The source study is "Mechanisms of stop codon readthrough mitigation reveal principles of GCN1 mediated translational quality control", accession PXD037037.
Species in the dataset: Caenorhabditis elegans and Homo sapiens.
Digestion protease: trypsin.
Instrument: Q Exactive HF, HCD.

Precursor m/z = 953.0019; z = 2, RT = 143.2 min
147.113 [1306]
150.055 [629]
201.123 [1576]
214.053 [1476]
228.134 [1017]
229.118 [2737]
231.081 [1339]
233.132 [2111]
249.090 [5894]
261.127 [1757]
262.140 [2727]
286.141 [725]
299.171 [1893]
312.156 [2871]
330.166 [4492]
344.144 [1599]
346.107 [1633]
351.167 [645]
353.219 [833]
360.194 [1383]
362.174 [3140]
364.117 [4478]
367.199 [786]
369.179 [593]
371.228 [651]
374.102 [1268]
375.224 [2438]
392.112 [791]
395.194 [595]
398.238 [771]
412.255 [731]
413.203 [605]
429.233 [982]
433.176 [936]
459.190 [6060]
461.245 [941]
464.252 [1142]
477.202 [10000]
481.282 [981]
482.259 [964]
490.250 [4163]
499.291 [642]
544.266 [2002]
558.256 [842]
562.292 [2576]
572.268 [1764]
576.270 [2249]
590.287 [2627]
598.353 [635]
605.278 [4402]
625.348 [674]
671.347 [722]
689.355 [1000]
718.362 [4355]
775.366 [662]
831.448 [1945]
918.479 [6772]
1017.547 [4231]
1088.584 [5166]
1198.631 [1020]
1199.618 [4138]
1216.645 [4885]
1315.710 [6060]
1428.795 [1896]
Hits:
- IDTM(+15.99)IVQAVSLLDDLDK (prob. 99%)
Modified residues: oxidation on M4 | Molecular formula: C82H141N19O30S | Monoisotopic mass: 1903.9812 Da | From protein: Nop domain-containing protein (nol-58, O45012) | Residues: 156-172 | Precursor neutral mass: 1903.989 Da
Identified fragments:
147.113 [1306] y(1)
150.055 [629] ?
201.123 [1576] a(2)
214.053 [1476] ?
228.134 [1017] internal VQ
229.118 [2737] b(2)
231.081 [1339] internal TM(+15.99)-H2O
233.132 [2111] internal M(+15.99)I-CO
249.090 [5894] internal TM(+15.99)
261.127 [1757] internal M(+15.99)I
262.140 [2727] y(2)
286.141 [725] ?
299.171 [1893] internal VQA
312.156 [2871] b(3)-H2O
330.166 [4492] b(3)
344.144 [1599] internal LDD
346.107 [1633] internal DTM(+15.99)-H2O
351.167 [645] ?
353.219 [833] ?
360.194 [1383] internal M(+15.99)IV
362.174 [3140] internal TM(+15.99)I
364.117 [4478] internal DTM(+15.99)
367.199 [786] ?
369.179 [593] ?
371.228 [651] internal AVSL
374.102 [1268] ?
375.224 [2438] y(3)
392.112 [791] ?
395.194 [595] ?
398.238 [771] internal VQAV
412.255 [731] internal IVQA
413.203 [605] b(4)-CH4SO
429.233 [982] internal SLLD
433.176 [936] ?
459.190 [6060] b(4)-H2O
461.245 [941] internal TM(+15.99)IV
464.252 [1142] ?
477.202 [10000] b(4)
481.282 [981] ?
482.259 [964] ?
490.250 [4163] y(4)
499.291 [642] ?
544.266 [2002] ?
558.256 [842] ?
562.292 [2576] a(5)
572.268 [1764] ?
576.270 [2249] ?
590.287 [2627] b(5)
598.353 [635] ?
605.278 [4402] y(5)
625.348 [674] ?
671.347 [722] b(6)-H2O
689.355 [1000] b(6)
718.362 [4355] y(6)
775.366 [662] ?
831.448 [1945] y(7)
918.479 [6772] y(8)
1017.547 [4231] y(9)
1088.584 [5166] y(10)
1198.631 [1020] y(11)-H2O
1199.618 [4138] y(11)-NH3
1216.645 [4885] y(11)
1315.710 [6060] y(12)
1428.795 [1896] y(13)